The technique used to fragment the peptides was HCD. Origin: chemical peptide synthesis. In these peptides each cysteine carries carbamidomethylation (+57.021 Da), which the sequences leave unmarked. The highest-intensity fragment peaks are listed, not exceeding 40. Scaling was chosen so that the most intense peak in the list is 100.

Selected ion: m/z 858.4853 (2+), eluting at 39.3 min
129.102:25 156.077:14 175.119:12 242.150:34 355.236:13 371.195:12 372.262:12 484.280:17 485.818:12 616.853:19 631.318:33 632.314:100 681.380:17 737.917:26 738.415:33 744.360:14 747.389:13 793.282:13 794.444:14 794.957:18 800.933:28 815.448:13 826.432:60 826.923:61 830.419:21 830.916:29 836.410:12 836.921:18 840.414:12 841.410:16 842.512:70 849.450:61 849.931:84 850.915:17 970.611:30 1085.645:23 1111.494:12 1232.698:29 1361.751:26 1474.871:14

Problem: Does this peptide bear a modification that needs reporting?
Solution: Negative.

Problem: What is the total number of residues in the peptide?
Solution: Residues: 15.

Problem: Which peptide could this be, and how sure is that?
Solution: {"GAILEFDKPEKLLSR": "near certain, 99%"}

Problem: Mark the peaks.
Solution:
mz,ion
175.12,y1
242.15,b3
355.24,b4
484.28,b5
616.85,y10^2
681.38,y11^2
737.92,y12^2
738.42,y12^2+i
794.44,y13^2
842.51,y7
970.61,y8
1085.65,y9
1232.70,y10
1361.75,y11

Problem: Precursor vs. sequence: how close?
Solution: The m/z calculates to 858.4882, so the error is -3.3 ppm.

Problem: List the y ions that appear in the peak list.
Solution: y1, y7, y8, y9, y10, y11, y12 and y13.

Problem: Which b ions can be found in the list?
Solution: b3, b4 and b5.

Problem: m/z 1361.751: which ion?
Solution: The peak at m/z 1361.751 is the ion y11, which here means the last 11 residues (EFDKPEKLLSR), charge 1+.